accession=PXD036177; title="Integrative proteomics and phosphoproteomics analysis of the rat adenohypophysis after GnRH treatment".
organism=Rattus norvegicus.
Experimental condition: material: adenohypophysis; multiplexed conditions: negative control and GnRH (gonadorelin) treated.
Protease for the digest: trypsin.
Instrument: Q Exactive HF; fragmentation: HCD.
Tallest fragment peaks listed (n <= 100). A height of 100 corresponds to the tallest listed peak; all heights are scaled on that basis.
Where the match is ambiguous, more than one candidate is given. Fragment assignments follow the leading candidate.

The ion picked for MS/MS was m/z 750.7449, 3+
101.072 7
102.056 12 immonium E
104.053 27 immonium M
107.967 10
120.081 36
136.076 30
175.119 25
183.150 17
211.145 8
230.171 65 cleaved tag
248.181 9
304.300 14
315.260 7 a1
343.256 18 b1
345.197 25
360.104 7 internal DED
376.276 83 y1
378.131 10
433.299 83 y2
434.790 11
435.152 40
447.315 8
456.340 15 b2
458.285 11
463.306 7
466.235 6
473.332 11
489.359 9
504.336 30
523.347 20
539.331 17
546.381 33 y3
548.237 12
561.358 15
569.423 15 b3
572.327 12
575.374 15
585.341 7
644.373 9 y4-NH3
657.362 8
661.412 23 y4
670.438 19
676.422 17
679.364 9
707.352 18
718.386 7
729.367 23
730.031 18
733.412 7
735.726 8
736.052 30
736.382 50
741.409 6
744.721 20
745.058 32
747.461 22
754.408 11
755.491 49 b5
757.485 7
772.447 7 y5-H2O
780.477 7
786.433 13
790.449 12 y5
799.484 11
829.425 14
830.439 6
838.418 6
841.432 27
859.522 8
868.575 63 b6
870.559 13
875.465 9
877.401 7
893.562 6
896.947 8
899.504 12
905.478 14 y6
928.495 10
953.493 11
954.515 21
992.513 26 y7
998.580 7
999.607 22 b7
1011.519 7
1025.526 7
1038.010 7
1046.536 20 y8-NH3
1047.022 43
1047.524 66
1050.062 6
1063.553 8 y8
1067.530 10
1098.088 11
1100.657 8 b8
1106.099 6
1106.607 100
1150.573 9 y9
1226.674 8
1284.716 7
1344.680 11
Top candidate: (+229.16)-ILIGELMTSASDEDLGK(+229.16)
Match probability: 90%
PTMs: a TMT 6/10/11-plex tag on the N-terminus and a TMT 6/10/11-plex tag on K17 | Precursor mass error: -4.5 ppm | Share of listed intensity explained: 34% | Cleavages seen: 15 of 16 | Residues whose order the peaks leave open: G4-E5